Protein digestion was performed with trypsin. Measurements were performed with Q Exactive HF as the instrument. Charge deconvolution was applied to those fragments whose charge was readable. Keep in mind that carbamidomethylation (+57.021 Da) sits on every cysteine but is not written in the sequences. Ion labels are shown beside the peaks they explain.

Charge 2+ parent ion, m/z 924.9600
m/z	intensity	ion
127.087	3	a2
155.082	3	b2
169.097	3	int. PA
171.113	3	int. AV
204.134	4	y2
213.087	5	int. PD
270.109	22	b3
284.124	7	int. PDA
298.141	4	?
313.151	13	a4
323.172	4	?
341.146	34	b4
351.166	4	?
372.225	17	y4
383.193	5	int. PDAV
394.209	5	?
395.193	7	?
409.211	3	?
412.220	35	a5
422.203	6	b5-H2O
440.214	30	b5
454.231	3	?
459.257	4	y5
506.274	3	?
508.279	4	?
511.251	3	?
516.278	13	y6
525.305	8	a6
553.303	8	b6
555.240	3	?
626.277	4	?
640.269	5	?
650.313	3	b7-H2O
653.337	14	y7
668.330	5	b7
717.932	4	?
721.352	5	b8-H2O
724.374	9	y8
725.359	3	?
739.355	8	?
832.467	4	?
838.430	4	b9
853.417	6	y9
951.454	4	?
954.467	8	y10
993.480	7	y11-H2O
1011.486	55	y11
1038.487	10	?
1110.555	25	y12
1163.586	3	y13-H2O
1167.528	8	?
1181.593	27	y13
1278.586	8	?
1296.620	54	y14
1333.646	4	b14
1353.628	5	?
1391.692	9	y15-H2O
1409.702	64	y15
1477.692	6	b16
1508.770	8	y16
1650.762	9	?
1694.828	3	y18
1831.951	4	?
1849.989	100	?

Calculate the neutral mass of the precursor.
Subtract 1.00728 from the m/z and multiply the result by 2: 1847.905 Da.

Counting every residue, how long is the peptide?
Length: 20 residues.

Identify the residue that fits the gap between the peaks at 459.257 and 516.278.
The residue matching the gap of 57.021 is glycine (G), residue mass 57.021.

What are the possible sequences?
GPDAVIDAVGTEAHGSPAGK
ID confidence: near certain

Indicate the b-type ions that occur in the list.
b2, b3, b4, b5, b6, b7, b9, b14 and b16.

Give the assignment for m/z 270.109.
What appears at m/z 270.109 is b3, namely the first 3 residues (GPD), charge 1+.